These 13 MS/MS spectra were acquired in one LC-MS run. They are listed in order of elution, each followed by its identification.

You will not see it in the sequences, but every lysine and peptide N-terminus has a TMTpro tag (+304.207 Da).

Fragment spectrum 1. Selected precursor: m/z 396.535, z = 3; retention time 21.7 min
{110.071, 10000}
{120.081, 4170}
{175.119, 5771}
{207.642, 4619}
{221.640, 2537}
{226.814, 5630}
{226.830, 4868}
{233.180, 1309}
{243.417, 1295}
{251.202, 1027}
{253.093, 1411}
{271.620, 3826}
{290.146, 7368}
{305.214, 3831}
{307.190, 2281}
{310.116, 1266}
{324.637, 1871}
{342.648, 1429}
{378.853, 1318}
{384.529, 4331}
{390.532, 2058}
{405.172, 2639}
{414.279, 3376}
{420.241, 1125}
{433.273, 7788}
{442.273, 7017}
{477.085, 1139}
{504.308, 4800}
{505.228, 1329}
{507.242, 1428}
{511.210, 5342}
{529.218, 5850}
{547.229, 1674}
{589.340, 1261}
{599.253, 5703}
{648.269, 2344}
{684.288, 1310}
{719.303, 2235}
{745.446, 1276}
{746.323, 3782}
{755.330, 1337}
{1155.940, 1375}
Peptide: HFGHDDR 99%
Fragment annotation: y(1) 175.12, y(2) 290.15, y(3) 405.17, y(4)²⁺ 271.62, y(5) 599.25, y(6) 746.32, b(1) 442.27, b(1)²⁺ 221.64, b(2) 589.34, b(6)²⁺ 507.24, a(1) 414.28, precursor-H2O³⁺ 390.53, int HD 253.09, int GHD 310.12, imm. H 110.07, imm. F 120.08, intact tag 305.21

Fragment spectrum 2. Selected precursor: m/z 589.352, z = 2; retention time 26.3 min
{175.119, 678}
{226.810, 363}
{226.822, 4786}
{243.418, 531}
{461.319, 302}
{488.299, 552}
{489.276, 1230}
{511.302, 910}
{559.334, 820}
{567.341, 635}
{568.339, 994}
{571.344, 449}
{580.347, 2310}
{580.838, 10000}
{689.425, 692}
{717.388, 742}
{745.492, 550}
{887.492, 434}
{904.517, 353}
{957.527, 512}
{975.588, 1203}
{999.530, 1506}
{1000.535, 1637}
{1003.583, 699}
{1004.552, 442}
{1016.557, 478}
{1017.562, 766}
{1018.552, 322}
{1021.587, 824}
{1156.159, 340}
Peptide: RVEGTGVR 90%
Fragment annotation: y(1) 175.12, y(5) 489.28, y(7) 717.39, b(1) 461.32, b(3) 689.43, b(6) 904.52, b(7) 1003.58, b(6)-NH3 887.49, a(7) 975.59, precursor-H2O²⁺ 580.35, precursor-NH3²⁺ 580.84

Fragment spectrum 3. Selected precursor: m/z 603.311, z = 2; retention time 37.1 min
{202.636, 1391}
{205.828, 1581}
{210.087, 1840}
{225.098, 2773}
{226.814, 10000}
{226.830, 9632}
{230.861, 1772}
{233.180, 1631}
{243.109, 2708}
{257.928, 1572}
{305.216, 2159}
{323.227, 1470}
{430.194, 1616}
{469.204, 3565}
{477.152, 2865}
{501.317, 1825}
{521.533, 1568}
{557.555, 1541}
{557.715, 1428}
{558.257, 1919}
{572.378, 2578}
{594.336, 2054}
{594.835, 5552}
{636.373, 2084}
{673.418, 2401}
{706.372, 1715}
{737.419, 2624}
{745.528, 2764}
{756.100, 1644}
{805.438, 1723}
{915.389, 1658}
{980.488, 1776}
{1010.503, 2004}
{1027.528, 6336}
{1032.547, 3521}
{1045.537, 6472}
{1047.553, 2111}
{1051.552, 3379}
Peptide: M(ox)IATPESH 90%
Fragment annotation: y(2) 243.11, y(4) 469.20, b(3) 636.37, b(4) 737.42, y(2)-H2O 225.10, b(4)-CH4SO 673.42, b(7)-H2O 1032.55, intact tag 305.22

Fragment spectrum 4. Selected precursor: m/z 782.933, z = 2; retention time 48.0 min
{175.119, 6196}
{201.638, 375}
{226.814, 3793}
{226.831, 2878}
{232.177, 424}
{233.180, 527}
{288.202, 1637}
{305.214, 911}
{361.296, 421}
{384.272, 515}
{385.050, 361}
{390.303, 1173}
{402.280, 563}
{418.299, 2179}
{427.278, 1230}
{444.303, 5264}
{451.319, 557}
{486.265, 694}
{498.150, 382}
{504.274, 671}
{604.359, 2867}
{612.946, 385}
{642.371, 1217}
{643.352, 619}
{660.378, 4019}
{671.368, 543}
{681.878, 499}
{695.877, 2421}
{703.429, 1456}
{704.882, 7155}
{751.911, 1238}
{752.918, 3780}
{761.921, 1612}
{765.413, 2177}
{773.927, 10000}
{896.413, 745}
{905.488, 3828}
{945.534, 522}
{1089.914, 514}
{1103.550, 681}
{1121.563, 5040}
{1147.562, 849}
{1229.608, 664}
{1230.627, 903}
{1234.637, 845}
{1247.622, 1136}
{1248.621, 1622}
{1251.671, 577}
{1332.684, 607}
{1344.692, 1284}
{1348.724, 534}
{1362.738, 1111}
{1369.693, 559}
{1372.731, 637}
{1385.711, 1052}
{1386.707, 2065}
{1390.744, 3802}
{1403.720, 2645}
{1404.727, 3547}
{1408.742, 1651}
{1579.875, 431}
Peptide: LGEVSDTDIRR 99%
Fragment annotation: y(1) 175.12, y(3) 444.30, y(5) 660.38, y(10) 1147.56, b(1) 418.30, b(3) 604.36, b(4) 703.43, b(6) 905.49, b(8) 1121.56, b(9) 1234.64, b(10) 1390.74, b(10)²⁺ 695.88, y(3)-NH3 427.28, y(5)-H2O 642.37, y(5)-NH3 643.35, b(8)-H2O 1103.55, b(10)-H2O 1372.73, a(1) 390.30, precursor-H2O²⁺ 773.93, int TDIR 486.27, intact tag 305.21

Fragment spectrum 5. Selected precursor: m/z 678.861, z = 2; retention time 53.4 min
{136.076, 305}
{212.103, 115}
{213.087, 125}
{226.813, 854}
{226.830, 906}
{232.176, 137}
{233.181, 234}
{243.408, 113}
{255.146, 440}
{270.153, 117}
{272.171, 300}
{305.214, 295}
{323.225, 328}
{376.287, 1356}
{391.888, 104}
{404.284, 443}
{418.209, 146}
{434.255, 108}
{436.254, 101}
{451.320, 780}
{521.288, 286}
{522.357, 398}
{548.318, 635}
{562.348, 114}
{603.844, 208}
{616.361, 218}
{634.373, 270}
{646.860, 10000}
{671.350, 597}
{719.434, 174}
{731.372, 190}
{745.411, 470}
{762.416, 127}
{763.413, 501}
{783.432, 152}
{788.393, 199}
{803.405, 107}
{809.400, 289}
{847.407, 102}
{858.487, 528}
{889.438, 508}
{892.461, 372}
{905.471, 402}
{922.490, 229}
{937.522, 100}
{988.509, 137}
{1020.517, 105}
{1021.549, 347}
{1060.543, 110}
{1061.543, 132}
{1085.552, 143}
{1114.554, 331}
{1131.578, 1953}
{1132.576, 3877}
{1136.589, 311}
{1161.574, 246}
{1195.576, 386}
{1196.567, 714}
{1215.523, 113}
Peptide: VM(ox)EELYPR 90%
Fragment annotation: y(2) 272.17, y(4) 548.32, b(1) 404.28, b(4) 809.40, b(5) 922.49, b(6) 1085.55, y(2)-NH3 255.15, y(3)-NH3 418.21, y(6)-H2O 788.39, y(7)-CH4SO 889.44, b(3)-CH4SO 616.36, b(5)-CH4SO 858.49, b(6)-CH4SO 1021.55, a(1) 376.29, precursor-CH4SO²⁺ 646.86, imm. Y 136.08, intact tag 305.21

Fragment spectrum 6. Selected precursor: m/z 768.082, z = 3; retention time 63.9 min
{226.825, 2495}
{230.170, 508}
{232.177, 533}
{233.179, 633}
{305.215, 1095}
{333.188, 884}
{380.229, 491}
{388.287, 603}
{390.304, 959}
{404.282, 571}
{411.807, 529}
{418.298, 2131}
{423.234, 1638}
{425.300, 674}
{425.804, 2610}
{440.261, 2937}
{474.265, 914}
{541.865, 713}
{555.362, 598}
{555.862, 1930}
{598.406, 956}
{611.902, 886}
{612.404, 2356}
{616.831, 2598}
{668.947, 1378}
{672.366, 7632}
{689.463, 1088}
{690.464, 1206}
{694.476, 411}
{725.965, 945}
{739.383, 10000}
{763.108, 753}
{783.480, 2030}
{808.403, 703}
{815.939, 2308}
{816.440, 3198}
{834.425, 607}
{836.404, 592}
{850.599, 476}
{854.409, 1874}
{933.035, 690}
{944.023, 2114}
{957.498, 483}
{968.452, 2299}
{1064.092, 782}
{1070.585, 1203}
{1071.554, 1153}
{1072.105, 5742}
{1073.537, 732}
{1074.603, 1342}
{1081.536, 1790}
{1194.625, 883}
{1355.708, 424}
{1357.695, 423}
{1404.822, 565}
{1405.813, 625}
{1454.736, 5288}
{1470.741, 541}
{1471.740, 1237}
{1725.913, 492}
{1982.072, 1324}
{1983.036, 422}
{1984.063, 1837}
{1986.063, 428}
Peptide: VGTGRGDAVDIAVDPIEGTR 90%
Fragment annotation: y(3) 333.19, y(6) 672.37, y(9) 957.50, y(10) 1070.59, y(13) 1355.71, y(14) 1470.74, b(1) 404.28, b(7)²⁺ 474.27, b(10)²⁺ 616.83, b(14)²⁺ 815.94, intact tag 305.22, b(14)²⁺ 13C 816.44

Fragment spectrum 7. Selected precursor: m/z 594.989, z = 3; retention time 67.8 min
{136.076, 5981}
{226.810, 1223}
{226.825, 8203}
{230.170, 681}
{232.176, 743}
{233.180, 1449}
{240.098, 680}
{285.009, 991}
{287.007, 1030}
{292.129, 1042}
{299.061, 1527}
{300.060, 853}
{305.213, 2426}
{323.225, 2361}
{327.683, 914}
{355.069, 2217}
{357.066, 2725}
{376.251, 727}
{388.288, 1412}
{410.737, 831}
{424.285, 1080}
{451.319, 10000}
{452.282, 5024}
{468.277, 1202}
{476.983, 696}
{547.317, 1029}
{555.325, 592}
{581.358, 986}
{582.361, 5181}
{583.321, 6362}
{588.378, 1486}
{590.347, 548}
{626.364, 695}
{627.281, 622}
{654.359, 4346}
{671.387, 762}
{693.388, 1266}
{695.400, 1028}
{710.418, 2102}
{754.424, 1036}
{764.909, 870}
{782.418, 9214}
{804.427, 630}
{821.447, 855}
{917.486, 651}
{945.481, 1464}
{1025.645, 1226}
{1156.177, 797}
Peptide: FMAQYQQMK 99%
Fragment annotation: y(1) 451.32, y(2) 582.36, y(3) 710.42, b(1) 452.28, b(2) 583.32, b(3) 654.36, b(4) 782.42, b(5) 945.48, y(3)-NH3 693.39, y(4)-NH3 821.45, a(1) 424.29, a(2) 555.33, a(3) 626.36, a(4) 754.42, a(5) 917.49, int QY 292.13, imm. Y 136.08, intact tag 305.21

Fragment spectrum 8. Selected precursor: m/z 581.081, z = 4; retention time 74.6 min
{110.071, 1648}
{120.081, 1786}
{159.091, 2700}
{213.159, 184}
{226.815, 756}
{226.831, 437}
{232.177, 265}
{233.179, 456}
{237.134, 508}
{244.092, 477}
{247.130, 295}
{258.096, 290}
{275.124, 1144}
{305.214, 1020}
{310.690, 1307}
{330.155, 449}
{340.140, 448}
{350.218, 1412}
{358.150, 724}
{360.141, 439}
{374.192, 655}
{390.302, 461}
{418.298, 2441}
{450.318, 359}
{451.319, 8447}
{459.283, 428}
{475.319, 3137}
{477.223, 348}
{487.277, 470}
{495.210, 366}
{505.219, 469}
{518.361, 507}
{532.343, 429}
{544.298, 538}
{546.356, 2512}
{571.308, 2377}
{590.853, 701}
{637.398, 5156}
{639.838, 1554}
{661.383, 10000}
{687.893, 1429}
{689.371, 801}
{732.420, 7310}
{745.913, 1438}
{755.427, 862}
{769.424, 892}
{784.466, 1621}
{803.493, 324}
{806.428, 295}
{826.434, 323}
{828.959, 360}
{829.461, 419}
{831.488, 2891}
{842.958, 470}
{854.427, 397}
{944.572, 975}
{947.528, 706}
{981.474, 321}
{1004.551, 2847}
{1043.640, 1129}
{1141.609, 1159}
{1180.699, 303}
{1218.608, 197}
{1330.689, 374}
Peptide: LGADAVIVHHGYFWK 99%
Fragment annotation: y(1) 451.32, y(2) 637.40, y(3) 784.47, y(4) 947.53, y(5) 1004.55, y(6) 1141.61, y(6)²⁺ 571.31, y(7)²⁺ 639.84, y(8)²⁺ 689.37, y(9)²⁺ 745.91, b(1) 418.30, b(2) 475.32, b(3) 546.36, b(4) 661.38, b(5) 732.42, b(6) 831.49, b(7) 944.57, b(8) 1043.64, b(9) 1180.70, b(9)²⁺ 590.85, b(11)²⁺ 687.89, b(12)²⁺ 769.42, b(13)²⁺ 842.96, y(2)-NH3²⁺ 310.69, a(1) 390.30, a(3) 518.36, a(6) 803.49, int VI 213.16, int VH 237.13, int GAD 244.09, int HH-CO 247.13, int HH 275.12, int IVH 350.22, int HGY 358.15, int VHH 374.19, int IVHH 487.28, int HHGY 495.21, int HGYF 505.22, imm. H 110.07, imm. F 120.08, imm. W 159.09, intact tag 305.21

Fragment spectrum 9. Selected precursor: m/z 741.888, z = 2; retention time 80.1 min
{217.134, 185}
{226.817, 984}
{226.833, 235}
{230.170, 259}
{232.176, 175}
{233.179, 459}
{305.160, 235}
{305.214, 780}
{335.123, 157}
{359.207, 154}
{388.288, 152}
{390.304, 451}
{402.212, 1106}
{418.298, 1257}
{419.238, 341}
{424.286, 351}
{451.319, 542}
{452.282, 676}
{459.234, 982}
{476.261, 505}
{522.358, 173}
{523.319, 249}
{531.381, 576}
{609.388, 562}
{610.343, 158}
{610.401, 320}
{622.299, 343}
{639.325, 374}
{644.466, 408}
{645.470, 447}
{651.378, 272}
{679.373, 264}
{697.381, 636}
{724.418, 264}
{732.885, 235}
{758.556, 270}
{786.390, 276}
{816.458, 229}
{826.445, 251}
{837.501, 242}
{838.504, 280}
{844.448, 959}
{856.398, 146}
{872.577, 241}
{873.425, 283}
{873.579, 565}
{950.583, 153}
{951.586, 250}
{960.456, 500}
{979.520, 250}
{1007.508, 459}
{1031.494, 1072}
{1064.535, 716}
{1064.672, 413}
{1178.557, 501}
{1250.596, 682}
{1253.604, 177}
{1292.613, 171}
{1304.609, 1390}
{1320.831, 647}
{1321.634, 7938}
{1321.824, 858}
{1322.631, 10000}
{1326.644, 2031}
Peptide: FASSFYGPFR 99%
Fragment annotation: y(3) 419.24, y(4) 476.26, y(5) 639.33, y(6) 786.39, y(7) 873.43, y(8) 960.46, y(9) 1031.49, b(1) 452.28, b(2) 523.32, b(4) 697.38, b(5) 844.45, b(6) 1007.51, b(7) 1064.54, y(2)-NH3 305.16, y(3)-NH3 402.21, y(4)-NH3 459.23, y(5)-NH3 622.30, y(7)-NH3 856.40, b(4)-H2O 679.37, b(5)-H2O 826.45, a(1) 424.29, a(5) 816.46, a(6) 979.52, precursor-H2O²⁺ 732.89, intact tag 305.21
Further peaks fit a co-eluting peptide: IILLDSAK, charge 2, m/z 740.98; its peaks: y(1) 451.32, y(2) 522.36, b(2) 531.38, y(3) 609.39, b(3) 644.47, y(4) 724.42, y(5) 837.50, b(5) 872.58, y(6) 950.58

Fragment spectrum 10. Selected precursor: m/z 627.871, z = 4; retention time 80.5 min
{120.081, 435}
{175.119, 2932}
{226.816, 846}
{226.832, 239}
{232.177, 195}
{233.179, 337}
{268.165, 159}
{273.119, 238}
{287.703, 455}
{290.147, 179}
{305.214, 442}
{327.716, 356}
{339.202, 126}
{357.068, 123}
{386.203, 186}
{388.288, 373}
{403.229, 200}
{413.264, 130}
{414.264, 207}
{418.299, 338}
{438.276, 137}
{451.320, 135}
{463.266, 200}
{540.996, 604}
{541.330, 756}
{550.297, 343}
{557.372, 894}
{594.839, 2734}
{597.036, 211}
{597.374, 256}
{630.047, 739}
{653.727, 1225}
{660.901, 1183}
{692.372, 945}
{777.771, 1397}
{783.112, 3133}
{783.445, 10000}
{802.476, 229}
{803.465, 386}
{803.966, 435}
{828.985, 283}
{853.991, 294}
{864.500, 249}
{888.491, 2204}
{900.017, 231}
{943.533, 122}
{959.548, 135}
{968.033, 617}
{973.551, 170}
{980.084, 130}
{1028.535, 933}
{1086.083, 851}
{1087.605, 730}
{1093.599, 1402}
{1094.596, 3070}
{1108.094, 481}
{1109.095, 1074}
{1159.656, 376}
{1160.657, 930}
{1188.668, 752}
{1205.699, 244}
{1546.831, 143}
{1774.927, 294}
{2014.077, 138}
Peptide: LRPMTGLDKPVAAFLDR 99%
Fragment annotation: y(1) 175.12, y(2) 290.15, y(3) 403.23, y(4) 550.30, y(6) 692.37, y(8) 888.49, y(9)²⁺ 660.90, y(12)²⁺ 803.47, y(13)²⁺ 853.99, y(15)²⁺ 968.03, b(1) 418.30, b(2)²⁺ 287.70, b(8) 1188.67, b(8)²⁺ 594.84, b(9)³⁺ 541.00, b(12)³⁺ 630.05, b(13)²⁺ 980.08, b(13)³⁺ 653.73, y(2)-NH3 273.12, y(3)-NH3 386.20, b(2)-NH3 557.37, b(3)-NH3²⁺ 327.72, b(6)-NH3 943.53, b(9)-NH3²⁺ 802.48, int PVA 268.17, int PVAA 339.20, imm. F 120.08, intact tag 305.21, b(9)³⁺ 13C 541.33, y(12)²⁺ 13C 803.97

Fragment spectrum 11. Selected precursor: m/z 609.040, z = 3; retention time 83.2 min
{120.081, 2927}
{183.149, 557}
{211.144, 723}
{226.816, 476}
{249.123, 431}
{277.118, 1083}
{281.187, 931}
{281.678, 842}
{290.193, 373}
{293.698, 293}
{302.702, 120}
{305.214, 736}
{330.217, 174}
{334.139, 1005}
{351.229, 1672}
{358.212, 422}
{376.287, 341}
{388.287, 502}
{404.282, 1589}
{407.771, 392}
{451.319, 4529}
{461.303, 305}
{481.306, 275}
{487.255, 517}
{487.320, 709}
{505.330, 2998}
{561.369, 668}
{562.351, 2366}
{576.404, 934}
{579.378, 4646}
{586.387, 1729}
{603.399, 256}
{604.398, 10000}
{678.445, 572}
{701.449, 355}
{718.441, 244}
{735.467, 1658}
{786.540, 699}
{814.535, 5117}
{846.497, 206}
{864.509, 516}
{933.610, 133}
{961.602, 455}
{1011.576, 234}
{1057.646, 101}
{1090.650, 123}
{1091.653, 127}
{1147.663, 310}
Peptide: VTVPLFEGVQK 99%
Fragment annotation: y(1) 451.32, y(2) 579.38, y(2)²⁺ 290.19, y(3) 678.45, y(4) 735.47, y(5) 864.51, y(6) 1011.58, b(1) 404.28, b(2) 505.33, b(3) 604.40, b(4) 701.45, b(5) 814.54, b(6) 961.60, b(7) 1090.65, b(8) 1147.66, y(2)-H2O 561.37, y(2)-NH3 562.35, y(2)-NH3²⁺ 281.68, y(4)-NH3 718.44, y(5)-H2O 846.50, b(2)-H2O 487.32, b(3)-H2O 586.39, a(1) 376.29, a(3) 576.40, a(5) 786.54, a(6) 933.61, int PL-CO 183.15, int PL 211.14, int FE-CO 249.12, int FE 277.12, int FEG 334.14, int PLF 358.21, int PLFE 487.26, imm. F 120.08, intact tag 305.21, b(7) 13C 1091.65

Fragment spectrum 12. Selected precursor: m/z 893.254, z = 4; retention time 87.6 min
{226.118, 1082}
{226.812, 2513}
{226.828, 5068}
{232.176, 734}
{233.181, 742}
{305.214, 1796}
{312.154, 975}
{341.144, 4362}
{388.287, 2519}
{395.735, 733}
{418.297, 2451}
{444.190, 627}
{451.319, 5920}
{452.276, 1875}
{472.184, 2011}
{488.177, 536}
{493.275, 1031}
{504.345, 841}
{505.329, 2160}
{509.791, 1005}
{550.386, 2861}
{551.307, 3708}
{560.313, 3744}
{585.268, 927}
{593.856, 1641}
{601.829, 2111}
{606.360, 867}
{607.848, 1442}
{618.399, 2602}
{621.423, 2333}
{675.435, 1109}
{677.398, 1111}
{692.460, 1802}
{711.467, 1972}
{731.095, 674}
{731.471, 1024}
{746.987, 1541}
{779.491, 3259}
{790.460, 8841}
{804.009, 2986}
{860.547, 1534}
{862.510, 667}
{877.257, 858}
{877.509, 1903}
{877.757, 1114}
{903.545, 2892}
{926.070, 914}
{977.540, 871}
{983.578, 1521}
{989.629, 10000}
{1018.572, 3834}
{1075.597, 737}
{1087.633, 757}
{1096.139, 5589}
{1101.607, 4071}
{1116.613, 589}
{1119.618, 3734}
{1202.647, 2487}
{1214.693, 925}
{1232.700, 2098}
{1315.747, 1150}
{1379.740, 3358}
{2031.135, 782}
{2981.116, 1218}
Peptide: LSLGDLDTLM(ox)PQDMINAKPISAAVK 99%
Fragment annotation: y(1) 451.32, y(2) 550.39, y(3) 621.42, y(4) 692.46, y(5) 779.49, y(7) 989.63, y(8)²⁺ 711.47, y(9)²⁺ 746.99, y(10)²⁺ 804.01, y(11)²⁺ 860.55, y(12)²⁺ 926.07, y(13)²⁺ 983.58, y(15)²⁺ 1096.14, y(15)³⁺ 731.10, b(1) 418.30, b(2) 505.33, b(4) 675.44, b(5) 790.46, b(6) 903.55, b(7) 1018.57, b(8) 1119.62, b(9) 1232.70, b(10) 1379.74, y(15)-NH3²⁺ 1087.63, b(8)-H2O 1101.61, b(9)-H2O 1214.69, b(10)-CH4SO 1315.75, precursor-CH4SO⁴⁺ 877.26, int PQ 226.12, int PQD 341.14, int PQDM 472.18, int M(ox)PQD 488.18, int AK 504.35, int PQDMI 585.27, int INAK 731.47, intact tag 305.21, precursor-CH4SO⁴⁺ 13C 877.51, precursor-CH4SO⁴⁺ 13C2 877.76

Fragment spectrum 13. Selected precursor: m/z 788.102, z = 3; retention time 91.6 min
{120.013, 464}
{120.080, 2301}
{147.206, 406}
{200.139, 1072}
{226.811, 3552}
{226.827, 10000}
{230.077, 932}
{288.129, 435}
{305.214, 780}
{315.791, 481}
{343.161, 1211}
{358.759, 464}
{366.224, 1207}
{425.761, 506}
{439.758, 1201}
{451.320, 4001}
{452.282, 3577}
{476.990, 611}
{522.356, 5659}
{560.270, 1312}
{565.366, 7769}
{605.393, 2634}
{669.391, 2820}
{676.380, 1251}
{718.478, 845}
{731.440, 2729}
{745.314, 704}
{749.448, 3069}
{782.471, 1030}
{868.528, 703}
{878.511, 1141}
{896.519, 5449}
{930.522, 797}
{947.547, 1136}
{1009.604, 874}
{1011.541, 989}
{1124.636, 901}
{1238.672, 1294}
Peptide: FLPSFIDNIDNLM(ox)AK 98%
Fragment annotation: y(1) 451.32, y(2) 522.36, y(3) 669.39, y(4) 782.47, y(6) 1011.54, b(1) 452.28, b(2) 565.37, b(4) 749.45, b(5) 896.52, b(6) 1009.60, b(7) 1124.64, b(8) 1238.67, y(3)-CH4SO 605.39, y(4)-CH4SO 718.48, y(6)-CH4SO 947.55, b(4)-H2O 731.44, b(5)-H2O 878.51, a(5) 868.53, int DN 230.08, int IDN 343.16, int PSFID 560.27, imm. F 120.08, intact tag 305.21

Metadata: Proteolysis: trypsin. Run on Orbitrap Fusion Lumos.